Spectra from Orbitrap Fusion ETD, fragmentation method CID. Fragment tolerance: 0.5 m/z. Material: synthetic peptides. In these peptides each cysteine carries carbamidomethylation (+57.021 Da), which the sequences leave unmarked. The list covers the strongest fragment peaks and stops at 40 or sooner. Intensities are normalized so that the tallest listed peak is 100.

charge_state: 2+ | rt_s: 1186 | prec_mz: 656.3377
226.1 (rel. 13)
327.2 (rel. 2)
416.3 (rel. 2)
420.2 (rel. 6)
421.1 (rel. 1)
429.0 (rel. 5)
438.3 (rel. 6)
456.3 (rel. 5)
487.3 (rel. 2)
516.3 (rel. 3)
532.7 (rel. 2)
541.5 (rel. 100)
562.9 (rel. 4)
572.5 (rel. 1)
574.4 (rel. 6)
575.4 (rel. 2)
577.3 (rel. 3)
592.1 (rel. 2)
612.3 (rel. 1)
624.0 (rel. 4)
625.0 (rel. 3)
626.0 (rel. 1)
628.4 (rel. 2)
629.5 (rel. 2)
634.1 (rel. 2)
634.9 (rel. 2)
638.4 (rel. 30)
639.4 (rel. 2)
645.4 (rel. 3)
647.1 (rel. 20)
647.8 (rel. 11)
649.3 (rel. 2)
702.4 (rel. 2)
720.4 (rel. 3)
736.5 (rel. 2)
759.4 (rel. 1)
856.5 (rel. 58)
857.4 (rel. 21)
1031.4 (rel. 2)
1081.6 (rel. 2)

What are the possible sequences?
ETPQPGGASALQR
Probability correct: 0.99

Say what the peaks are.
y11++	541.5
y9	856.5
y9 isotope	857.4
prec-H2O++	647.1
y5	574.4
b4-H2O	438.3
y9++	429.0
b4	456.3
b8-H2O	720.4
y6	645.4
y7	702.4
y12++	592.1
y6-NH3	628.4
y3	416.3
y5 isotope	575.4
y4	487.3